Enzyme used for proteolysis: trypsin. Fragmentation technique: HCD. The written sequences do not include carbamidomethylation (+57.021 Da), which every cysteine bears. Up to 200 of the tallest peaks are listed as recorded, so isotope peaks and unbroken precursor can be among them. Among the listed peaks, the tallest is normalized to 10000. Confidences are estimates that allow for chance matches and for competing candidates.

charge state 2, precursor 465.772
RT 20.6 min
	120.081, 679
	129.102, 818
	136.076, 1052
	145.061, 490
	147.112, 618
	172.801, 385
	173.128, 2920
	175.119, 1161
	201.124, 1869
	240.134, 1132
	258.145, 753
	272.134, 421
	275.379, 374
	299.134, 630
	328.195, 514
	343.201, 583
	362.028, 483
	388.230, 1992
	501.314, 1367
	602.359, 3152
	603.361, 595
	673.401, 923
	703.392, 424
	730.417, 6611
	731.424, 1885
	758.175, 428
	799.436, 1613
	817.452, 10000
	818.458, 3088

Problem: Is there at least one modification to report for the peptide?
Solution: No reportable modification.

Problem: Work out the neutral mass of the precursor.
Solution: By the relation M = (m/z − 1.00728) × 2, M is 929.529 Da.

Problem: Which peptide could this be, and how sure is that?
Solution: ISGATIVNR
Est. probability: 99%
Other possibilities: -

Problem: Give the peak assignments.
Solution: y1 = 175.119 | y3 = 388.230 | y4 = 501.314 | y5 = 602.359 | y6 = 673.401 | y7 = 730.417 | y8 = 817.452 | b2 = 201.124 | b3 = 258.145 | y2-NH3 = 272.134 | y6-H2O++ = 328.195 | y8-H2O = 799.436 | b3-H2O = 240.134 | a2 = 173.128 | SG internal = 145.061 | y5 isotope = 603.361 | y7 isotope = 731.424 | y8 isotope = 818.458

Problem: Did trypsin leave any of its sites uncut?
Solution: There are none.